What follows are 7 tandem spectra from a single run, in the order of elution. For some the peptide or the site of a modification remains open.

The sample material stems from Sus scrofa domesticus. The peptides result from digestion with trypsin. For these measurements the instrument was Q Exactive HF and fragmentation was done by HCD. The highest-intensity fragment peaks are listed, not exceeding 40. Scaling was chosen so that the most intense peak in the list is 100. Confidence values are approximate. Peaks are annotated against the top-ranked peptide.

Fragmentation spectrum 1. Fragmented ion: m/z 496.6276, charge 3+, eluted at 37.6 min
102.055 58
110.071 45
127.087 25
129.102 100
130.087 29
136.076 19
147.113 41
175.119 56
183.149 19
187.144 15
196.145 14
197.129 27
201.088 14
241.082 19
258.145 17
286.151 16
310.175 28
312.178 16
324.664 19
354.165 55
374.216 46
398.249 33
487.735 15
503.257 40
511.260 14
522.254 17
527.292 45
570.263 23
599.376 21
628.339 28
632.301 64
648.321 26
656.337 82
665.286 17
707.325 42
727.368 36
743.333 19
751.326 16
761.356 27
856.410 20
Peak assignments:
* 102.055 = imm. E
* 110.071 = imm. H
* 129.102 = y1-H2O
* 130.087 = y1-NH3
* 147.113 = y1
* 258.145 = y2-H2O
* 324.664 = b5(2+)
* 511.260 = b4
* 599.376 = y5
* 648.321 = b5
Best candidate: RPQEHLKPILEK, 90%

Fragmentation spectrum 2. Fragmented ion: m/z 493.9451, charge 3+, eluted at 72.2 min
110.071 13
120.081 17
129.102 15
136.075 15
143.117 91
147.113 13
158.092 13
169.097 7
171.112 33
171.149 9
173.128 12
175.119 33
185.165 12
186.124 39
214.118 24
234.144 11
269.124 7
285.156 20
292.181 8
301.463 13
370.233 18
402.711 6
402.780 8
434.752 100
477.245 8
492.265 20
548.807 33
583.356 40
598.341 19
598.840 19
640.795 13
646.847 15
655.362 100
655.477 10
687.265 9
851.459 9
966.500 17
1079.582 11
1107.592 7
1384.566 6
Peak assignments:
* 143.117 = a2
* 158.092 = y1-NH3
* 171.112 = b2
* 175.119 = y1
* 186.124 = y3-H2O(2+)
* 214.118 = int VN
* 285.156 = b3
* 292.181 = y5(2+)
* 370.233 = y6(2+)
* 434.752 = y7(2+)
* 492.265 = y8(2+)
* 548.807 = y9(2+)
* 583.356 = y5
* 598.341 = y10(2+)
* 598.840 = y10(2+) M+1
* 646.847 = y11-NH3(2+)
* 655.362 = y11(2+)
* 966.500 = y8-NH3
* 1079.582 = y9-NH3
Best candidate: AVNVIDERPPTIR, 99%

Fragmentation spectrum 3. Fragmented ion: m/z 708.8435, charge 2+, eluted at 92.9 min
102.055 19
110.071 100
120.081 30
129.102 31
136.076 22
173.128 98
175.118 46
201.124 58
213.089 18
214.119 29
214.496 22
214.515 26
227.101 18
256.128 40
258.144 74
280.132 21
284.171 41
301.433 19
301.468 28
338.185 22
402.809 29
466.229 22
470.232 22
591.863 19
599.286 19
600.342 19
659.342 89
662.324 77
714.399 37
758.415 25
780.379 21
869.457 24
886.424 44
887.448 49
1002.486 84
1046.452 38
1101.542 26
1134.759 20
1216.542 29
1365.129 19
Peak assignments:
* 102.055 = imm. E
* 110.071 = imm. H
* 129.102 = y1-H2O
* 173.128 = a2
* 201.124 = b2
* 258.144 = b3
* 284.171 = y2
* 599.286 = y4
* 886.424 = y7
* 1046.452 = y8
* 1216.542 = y10
Best candidate: SLGLC[Carbamidomethyl]GMVWEHK, 99%

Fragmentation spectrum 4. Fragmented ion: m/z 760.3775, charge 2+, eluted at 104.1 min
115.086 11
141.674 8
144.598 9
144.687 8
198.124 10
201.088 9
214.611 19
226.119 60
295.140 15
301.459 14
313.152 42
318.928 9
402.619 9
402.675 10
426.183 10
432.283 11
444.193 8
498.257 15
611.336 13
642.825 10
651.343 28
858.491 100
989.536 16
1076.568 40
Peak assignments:
* 198.124 = int PQ-CO
* 201.088 = int EA
* 226.119 = int PQ
* 295.140 = int SPQ-H2O
* 313.152 = int SPQ
* 426.183 = b4-H2O
* 432.283 = y4
* 444.193 = b4
* 498.257 = int PSLEA
* 642.825 = y12-NH3(2+)
* 651.343 = y12(2+)
* 858.491 = y8
* 989.536 = y9
* 1076.568 = y10
Best candidate: MSPQSMPSLEALTK, 90%

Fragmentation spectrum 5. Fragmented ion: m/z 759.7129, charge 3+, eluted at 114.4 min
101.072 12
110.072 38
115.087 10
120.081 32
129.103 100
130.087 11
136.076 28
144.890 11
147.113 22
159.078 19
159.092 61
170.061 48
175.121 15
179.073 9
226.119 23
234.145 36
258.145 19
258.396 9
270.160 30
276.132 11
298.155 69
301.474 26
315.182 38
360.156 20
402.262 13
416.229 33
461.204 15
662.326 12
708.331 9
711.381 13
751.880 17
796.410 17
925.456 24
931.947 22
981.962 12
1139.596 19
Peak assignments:
* 101.072 = imm. Q
* 110.072 = imm. H
* 120.081 = imm. F
* 129.103 = y1-H2O
* 130.087 = y1-NH3
* 147.113 = y1
* 159.092 = imm. W
* 234.145 = y2
* 298.155 = b2-NH3
* 315.182 = b2
* 360.156 = int PFD
* 416.229 = b3
* 461.204 = int TPFD
* 751.880 = y13(2+)
* 925.456 = y8
* 1139.596 = y10
Best candidate: WKTPFDPEHTIESTFQVSK, 90%

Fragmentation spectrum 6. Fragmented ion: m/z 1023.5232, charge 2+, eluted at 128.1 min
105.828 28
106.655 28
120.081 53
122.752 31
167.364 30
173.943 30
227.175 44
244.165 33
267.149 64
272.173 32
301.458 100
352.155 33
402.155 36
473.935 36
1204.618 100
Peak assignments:
* 120.081 = imm. F
* 227.175 = b2
* 272.173 = y2
* 1204.618 = y10
Best candidate: LLQPDFQPIC[Carbamidomethyl]ASQLYPR, 60%; other, 40%

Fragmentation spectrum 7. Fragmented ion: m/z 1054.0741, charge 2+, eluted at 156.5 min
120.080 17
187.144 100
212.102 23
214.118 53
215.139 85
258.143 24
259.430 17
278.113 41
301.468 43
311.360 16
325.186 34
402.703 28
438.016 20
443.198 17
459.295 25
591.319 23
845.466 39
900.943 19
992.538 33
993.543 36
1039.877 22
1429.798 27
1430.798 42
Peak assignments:
* 120.080 = imm. F
* 187.144 = a2
* 212.102 = int PN
* 214.118 = int VN
* 215.139 = b2
* 258.143 = y2-NH3
* 278.113 = int NY
* 325.186 = int PNL
* 459.295 = y4
* 591.319 = b5
* 845.466 = y8
* 992.538 = y9
* 993.543 = y9 M+1
* 1429.798 = y13
* 1430.798 = y13 M+1
Best candidate: TIVNYSPNLIFSGIEAIQK, 90%